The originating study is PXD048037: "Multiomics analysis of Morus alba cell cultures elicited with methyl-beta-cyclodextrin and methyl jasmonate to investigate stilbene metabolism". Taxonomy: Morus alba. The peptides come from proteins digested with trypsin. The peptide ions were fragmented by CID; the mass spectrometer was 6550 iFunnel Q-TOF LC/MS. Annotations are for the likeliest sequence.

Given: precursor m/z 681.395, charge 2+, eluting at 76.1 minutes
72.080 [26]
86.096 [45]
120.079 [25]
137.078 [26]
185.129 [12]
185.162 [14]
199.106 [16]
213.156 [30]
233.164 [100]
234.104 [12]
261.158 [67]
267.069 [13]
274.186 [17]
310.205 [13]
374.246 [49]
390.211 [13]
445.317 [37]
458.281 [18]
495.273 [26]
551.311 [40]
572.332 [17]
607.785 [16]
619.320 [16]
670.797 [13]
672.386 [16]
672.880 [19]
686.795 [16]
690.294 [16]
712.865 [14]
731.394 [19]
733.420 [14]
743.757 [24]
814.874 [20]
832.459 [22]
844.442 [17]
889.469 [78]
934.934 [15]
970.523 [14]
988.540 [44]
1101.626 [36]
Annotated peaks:
y6+ 731.39
y7+ +T 832.46
y8+ +G 889.47
y9+ +V 988.54
y10+ +L 1101.63
y10++ 551.31
b2+ +FI 261.16
b3+ +L 374.25
y9-H2O+ 970.52
a2+ 233.16
precursor-H2O++ 672.39
precursor-NH3++ 672.88
imm. V 72.08
imm. L/I 86.10
imm. F 120.08
First choice: FILVGTLDNTLR [0.90]
PTMs: none
Molecular formula: C62H104N16O18
Explained intensity: 57%
Bond coverage: 5 of 11
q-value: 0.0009
From protein: WD repeat-containing protein 5 (L484_016094, W9RYJ3)
Residues whose order the peaks leave open: F1-I2, L7-R12